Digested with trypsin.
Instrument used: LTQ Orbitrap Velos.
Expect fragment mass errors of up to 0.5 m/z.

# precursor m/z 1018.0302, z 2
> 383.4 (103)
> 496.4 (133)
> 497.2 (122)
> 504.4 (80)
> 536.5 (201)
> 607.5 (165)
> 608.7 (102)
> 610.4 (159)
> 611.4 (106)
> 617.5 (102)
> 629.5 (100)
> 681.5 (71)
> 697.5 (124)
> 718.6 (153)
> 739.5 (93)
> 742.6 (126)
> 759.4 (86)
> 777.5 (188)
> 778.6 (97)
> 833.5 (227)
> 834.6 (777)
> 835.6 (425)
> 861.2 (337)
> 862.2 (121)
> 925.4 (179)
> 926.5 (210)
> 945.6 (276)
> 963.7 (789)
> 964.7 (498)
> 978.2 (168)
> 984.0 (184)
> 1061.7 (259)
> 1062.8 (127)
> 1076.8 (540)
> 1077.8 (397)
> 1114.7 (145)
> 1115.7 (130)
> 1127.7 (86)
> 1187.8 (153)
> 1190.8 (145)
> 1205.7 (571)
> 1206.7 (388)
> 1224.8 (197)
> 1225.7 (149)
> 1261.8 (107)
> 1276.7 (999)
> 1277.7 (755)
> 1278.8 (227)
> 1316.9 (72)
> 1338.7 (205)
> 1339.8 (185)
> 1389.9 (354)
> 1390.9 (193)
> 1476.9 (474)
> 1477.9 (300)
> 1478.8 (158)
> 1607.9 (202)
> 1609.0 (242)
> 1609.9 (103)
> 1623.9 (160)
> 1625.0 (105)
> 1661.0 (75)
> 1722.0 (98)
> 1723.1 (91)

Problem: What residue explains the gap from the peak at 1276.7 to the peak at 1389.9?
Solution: Peak-to-peak difference 113.2; matches leucine or isoleucine (L/I), residue mass 113.1.

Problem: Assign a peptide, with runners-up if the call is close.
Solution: NAELMSLAEIEGGIAGFGKK
ID confidence: very strong, 99%
Other possibilities: none

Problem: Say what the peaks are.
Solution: y5 = 536.5 | y6 = 607.5 | b6-NH3 = 629.5 | b7-NH3 = 742.6 | b7 = 759.4 | y8 = 777.5 | y8 13C = 778.6 | y9 = 834.6 | y9 13C = 835.6 | y17++ = 861.2 | y10-H2O = 945.6 | y10 = 963.7 | y10 13C = 964.7 | y11 = 1076.8 | y11 13C = 1077.8 | y12-H2O = 1187.8 | y12 = 1205.7 | y12 13C = 1206.7 | y13 = 1276.7 | y13 13C = 1277.7 | y14 = 1389.9 | y14 13C = 1390.9 | y15 = 1476.9 | y15 13C = 1477.9 | y16 = 1607.9 | y16 13C = 1609.0

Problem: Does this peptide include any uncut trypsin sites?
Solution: The missed-cleavage count is 1, with no cut after K19.

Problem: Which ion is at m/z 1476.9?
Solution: m/z 1476.9: y15, the last 15 residues (SLAEIEGGIAGFGKK), charge 1+.

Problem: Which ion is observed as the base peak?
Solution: The peak at m/z 1276.7 belongs to y13, i.e. the last 13 residues (AEIEGGIAGFGKK), charge 1+.

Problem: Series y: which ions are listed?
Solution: y5, y6, y8, y9, y10, y11, y12, y13, y14, y15, y16 and y17.